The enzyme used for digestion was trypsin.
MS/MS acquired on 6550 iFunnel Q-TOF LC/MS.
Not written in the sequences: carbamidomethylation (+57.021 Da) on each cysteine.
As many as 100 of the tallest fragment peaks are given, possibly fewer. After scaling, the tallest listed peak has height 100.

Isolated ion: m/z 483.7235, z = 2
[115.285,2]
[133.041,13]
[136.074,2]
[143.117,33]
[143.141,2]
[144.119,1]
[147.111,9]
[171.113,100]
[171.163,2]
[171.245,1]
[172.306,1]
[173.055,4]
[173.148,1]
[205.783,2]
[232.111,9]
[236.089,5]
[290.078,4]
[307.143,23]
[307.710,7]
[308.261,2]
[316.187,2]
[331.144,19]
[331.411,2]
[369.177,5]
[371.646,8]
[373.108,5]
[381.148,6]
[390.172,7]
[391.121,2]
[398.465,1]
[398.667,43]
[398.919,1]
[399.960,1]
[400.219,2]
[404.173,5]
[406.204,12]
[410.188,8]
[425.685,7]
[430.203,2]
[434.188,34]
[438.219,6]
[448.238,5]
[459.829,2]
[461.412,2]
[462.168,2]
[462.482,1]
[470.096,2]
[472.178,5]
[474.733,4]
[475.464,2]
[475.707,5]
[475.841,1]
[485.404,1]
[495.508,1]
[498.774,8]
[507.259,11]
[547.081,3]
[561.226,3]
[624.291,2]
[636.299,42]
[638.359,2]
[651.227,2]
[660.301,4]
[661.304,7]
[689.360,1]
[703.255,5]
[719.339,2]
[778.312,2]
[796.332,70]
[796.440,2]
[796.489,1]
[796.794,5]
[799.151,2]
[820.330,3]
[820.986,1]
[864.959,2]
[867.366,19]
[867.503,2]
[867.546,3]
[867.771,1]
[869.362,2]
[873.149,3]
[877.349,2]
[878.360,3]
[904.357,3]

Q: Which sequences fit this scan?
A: VACETVCK
Confidence in the match: 0.99
Alternatives: none close

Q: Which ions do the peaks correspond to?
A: C(cam) immonium = 133.041, a2 = 143.117, a2 iso1 = 144.119, y1 = 147.111, b2 = 171.113, internal-CE = 290.078, y2 = 307.143, b3 = 331.144, y6^2+ = 398.667, y7^2+ = 434.188, y4 = 507.259, b5 = 561.226, y5 = 636.299, b6 = 660.301, y6-H2O = 778.312, y6 = 796.332, b7 = 820.330, y7 = 867.366

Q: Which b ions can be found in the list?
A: b2, b3, b5, b6 and b7.

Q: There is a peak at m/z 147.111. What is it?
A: The ion y1 gives the peak at m/z 147.111; it corresponds to the last residue (K), charge 1+.

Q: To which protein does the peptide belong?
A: S-adenosylmethionine synthase isoform type-1 (MAT1A, Q00266), residues 54 to 61.

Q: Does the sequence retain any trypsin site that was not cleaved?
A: Count: 0.